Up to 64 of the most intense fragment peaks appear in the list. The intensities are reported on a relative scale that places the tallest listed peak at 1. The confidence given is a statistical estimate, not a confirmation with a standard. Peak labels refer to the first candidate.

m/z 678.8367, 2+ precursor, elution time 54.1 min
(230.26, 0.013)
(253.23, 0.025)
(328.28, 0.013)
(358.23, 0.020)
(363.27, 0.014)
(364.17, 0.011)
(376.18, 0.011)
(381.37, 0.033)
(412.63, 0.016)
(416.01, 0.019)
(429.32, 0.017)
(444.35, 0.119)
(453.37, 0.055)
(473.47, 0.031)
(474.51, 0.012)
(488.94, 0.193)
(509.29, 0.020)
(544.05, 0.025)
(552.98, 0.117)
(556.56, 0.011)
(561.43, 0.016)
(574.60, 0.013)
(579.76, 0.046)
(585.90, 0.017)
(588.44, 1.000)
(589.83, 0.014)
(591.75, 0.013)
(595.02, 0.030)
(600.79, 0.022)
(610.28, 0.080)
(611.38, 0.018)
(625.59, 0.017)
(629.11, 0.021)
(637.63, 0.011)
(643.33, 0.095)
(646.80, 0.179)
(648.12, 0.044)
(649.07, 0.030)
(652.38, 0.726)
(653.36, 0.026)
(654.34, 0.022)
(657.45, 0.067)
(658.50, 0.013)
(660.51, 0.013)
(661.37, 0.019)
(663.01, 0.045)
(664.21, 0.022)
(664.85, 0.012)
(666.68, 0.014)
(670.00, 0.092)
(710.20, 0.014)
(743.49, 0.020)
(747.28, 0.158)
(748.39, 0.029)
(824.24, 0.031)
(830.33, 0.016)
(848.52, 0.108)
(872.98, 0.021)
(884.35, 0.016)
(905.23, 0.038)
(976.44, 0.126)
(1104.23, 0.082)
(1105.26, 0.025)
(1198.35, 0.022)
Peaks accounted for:
253.23,y(2)
509.29,y(5)
610.28,y(6)
824.24,y(8)
648.12,b(4)
747.28,b(5)
848.52,b(6)
905.23,b(7)
976.44,b(8)
1104.23,b(9)
670.00,p-H2O++
611.38,y(6) 13C
748.39,b(5) 13C
1105.26,b(9) 13C
Call: (tmt)-M(ox)VGDVTGAQAY
Conf.: 0.99
Other possibilities: none
Mods: a TMT 6/10/11-plex tag on the N-terminus and oxidation on M1
Formula: C55[13C]4H94N13[15N]O20S
Precursor error: -0.4 ppm
Bonds covered: 7 of 10
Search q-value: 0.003

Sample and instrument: The sample was prepared from Homo sapiens. Conditions of this sample: run type: fraction series; material: hiPSC-derived pancreatic endocrine cells and adult pancreatic islets (mixed in TMT pool); extract: basic pH reversed-phase peptide fraction. Enzyme: trypsin. MS2 spectra: CID, acquired on Orbitrap Fusion. Fragment m/z values are accurate only to about 0.5.